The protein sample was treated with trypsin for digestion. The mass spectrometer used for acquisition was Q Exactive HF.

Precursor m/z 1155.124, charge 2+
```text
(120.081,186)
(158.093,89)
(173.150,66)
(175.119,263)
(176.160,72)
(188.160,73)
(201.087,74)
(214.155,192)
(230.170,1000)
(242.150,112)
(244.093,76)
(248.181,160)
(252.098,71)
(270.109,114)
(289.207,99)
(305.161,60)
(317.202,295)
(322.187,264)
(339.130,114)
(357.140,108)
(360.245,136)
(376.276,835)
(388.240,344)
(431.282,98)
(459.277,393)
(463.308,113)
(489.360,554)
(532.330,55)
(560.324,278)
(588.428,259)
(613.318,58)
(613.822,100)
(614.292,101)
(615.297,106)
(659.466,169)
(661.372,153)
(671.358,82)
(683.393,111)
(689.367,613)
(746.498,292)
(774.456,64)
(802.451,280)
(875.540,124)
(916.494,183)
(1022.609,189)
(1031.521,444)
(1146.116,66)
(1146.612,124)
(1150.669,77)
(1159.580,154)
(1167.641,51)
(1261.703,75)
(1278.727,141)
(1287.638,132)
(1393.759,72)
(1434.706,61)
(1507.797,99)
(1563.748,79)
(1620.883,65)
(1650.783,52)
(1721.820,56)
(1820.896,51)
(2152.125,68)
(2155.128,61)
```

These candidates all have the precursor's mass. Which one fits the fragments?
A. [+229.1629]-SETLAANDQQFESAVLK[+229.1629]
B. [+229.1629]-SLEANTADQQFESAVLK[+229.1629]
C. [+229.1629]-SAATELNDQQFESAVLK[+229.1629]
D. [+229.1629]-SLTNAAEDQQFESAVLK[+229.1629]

Which one? C, [+229.1629]-SAATELNDQQFESAVLK[+229.1629]. The number of matched b and y ions is 22 for A, 20 for B, 27 for C and 20 for D.

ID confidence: confident
Peaks accounted for:
120.081 → immonium F
230.170 → whole tag
244.093 → int(DQ)
289.207 → a1
317.202 → b1
360.245 → a2
376.276 → y1
388.240 → b2
431.282 → a3
459.277 → b3
489.360 → y2
532.330 → a4
560.324 → b4
588.428 → y3
659.466 → y4
661.372 → a5
671.358 → b5-H2O
689.367 → b5
746.498 → y5
774.456 → a6
802.451 → b6
875.540 → y6
916.494 → b7
1022.609 → y7
1031.521 → b8
1146.116 → p-H2O++
1146.612 → p-NH3++
1150.669 → y8
1159.580 → b9
1261.703 → y9-NH3
1278.727 → y9
1287.638 → b10
1393.759 → y10
1434.706 → b11
1507.797 → y11
1563.748 → b12
1620.883 → y12
1650.783 → b13
1721.820 → b14
1820.896 → b15